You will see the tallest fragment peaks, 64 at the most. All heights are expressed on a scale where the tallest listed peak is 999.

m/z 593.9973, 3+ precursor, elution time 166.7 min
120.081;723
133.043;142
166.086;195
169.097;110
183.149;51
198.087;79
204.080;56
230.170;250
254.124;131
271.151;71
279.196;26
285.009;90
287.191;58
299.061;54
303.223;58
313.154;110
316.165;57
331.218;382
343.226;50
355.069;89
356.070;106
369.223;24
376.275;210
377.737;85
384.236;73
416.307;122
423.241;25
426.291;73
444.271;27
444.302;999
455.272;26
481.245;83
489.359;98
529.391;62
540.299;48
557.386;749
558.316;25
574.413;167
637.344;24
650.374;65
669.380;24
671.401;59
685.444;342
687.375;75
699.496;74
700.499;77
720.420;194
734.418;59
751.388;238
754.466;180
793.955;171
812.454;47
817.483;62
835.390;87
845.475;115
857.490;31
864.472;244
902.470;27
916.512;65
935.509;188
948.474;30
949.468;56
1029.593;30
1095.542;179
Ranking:
* [TMT6plex]-TILQC[Carbamidomethyl]ALNRPAFF [99%]
PTMs: a TMT 6/10/11-plex tag on the N-terminus and carbamidomethylation on C5
Elemental formula: C79[13C]4H131N20[15N]O20S
Bonds covered: 11 of 12
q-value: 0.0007
Species: Homo sapiens
Measured neutral mass: 1778.970 Da
Order taken from the database: P10-A11
Annotated peaks: 120.08 is imm. F; 133.04 is imm. C(cam); 166.09 is y1+; 169.10 is internal PA; 230.17 is intact tag; 271.15 is internal NR; 303.22 is a1+; 313.15 is y2+; 316.17 is internal PAF; 331.22 is b1+; 384.24 is internal LNR; 416.31 is a2+; 426.29 is b2-H2O+; 444.30 is b2+; 455.27 is internal ALNR; 481.25 is y4+; 529.39 is a3+; 557.39 is b3+; 637.34 is y5+; 650.37 is b9++; 685.44 is b4+; 734.42 is b11++; 751.39 is y6+; 817.48 is a5+; 845.48 is b5+; 864.47 is y7+; 916.51 is b6+; 935.51 is y8+; 1029.59 is b7+; 1095.54 is y9+

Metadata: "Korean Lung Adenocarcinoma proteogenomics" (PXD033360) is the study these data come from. The sample was prepared from Homo sapiens. The sample: material: lung tissue; clinical group: never-smoker lung adenocarcinoma without EGFR or ALK alteration; extract: tryptic peptides, high-pH reversed-phase fraction, global proteome; fraction: 5. Cleavage enzyme: trypsin. MS2 spectra: HCD, acquired on Q Exactive.